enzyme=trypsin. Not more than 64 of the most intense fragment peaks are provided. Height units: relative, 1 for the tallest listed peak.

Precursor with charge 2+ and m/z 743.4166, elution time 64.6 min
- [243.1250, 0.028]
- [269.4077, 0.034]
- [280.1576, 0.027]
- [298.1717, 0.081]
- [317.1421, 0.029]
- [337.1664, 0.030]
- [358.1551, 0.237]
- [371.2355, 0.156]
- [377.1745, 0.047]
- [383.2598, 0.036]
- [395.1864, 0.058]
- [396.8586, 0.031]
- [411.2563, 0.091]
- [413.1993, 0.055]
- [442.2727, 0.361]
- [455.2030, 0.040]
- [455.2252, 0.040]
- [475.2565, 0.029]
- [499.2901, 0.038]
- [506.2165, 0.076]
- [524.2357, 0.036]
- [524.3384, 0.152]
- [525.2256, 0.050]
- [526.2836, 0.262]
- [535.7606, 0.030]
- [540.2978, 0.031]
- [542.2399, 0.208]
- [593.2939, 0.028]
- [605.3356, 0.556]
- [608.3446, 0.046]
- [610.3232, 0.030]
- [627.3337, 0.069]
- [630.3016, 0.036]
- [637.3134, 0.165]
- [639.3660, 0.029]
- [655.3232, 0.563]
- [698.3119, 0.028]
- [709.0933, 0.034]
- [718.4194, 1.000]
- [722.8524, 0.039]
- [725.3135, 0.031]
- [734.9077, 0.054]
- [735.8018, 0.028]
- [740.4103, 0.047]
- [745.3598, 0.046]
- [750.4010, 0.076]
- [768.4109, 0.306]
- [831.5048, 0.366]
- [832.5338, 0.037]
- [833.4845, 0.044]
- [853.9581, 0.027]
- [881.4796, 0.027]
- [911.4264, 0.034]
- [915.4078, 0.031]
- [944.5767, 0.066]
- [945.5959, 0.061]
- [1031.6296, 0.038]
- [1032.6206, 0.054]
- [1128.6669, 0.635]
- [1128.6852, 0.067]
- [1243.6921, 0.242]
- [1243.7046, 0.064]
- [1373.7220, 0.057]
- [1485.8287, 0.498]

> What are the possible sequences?
1. LEDPSLIIYAPVR (prob. 99%)

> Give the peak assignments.
y3: 371.2355
y4: 442.2727
y5: 605.3356
y6: 718.4194
y7: 831.5048
y8: 944.5767
y9: 1031.6296
y10: 1128.6852
y11: 1243.7046
b3: 358.1551
b4: 455.2030
b5: 542.2399
b6: 655.3232
b7: 768.4109
b8: 881.4796
b5-H2O: 524.2357
b6-H2O: 637.3134
b7-H2O: 750.4010
a6: 627.3337
a7: 740.4103
prec-NH3 2+: 734.9077
prec: 1485.8287
int. PSL: 298.1717
int. PSLI: 411.2563
int. DPSL: 413.1993
int. PSLII: 524.3384

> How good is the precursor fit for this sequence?
The calculated value is m/z 743.4192, and the resulting error is -3.5 ppm.

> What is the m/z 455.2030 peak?
Peak at m/z 455.2030, assigned b4: the first 4 residues (LEDP), charge 1+.